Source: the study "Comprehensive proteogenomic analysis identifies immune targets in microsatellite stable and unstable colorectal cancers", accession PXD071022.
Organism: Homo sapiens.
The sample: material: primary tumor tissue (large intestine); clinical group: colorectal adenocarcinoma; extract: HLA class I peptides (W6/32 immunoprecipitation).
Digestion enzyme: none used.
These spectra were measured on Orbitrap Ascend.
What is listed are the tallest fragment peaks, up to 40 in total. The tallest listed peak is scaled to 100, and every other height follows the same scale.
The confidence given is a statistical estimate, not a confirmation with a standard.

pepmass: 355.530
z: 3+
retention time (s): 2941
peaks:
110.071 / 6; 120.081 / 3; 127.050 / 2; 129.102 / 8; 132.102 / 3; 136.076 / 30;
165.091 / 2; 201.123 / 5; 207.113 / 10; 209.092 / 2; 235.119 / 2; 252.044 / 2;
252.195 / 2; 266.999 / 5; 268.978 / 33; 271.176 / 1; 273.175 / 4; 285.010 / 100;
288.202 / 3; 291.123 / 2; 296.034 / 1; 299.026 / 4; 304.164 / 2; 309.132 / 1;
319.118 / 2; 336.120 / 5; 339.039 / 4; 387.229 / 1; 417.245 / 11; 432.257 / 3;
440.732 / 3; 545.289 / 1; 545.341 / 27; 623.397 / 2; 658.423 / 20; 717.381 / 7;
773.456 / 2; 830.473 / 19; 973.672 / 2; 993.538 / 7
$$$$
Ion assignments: y1 (132.102); immonium Y (136.076); a2 (207.113); y2-NH3 (271.176); y4 2+ (273.175); y2 (288.202); internal YGD (336.120); y6 2+ (387.229); y3 (417.245); y4 (545.341); y5 (658.423); y6 (773.456); y7 (830.473); y8 (993.538)
Best hit: AYGDIKERL
Certainty: 99%
Other contenders: none found
Modifications: none; Chemical formula: C47H77N13O15; Intensity explained: 41%; Backbone bonds with an ion: 8 of 8; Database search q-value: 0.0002; Protein's organism: Homo sapiens; Neutral mass: 1063.568 Da; Residues the ladder does not order: none